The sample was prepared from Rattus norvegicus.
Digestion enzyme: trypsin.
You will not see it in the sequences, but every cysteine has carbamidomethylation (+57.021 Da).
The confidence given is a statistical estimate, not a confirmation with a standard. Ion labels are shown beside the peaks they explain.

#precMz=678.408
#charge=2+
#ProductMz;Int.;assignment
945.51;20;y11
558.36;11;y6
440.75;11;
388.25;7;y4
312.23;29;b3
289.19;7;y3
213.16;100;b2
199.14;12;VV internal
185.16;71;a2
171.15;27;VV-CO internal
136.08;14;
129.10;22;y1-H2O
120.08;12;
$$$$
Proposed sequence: IVVVGAGMAGLVAAK
Reliability: good, 90%
Modifications: none
Elemental formula: C61H110N16O16S
Matched intensity: 89%
Bonds covered: 6 of 14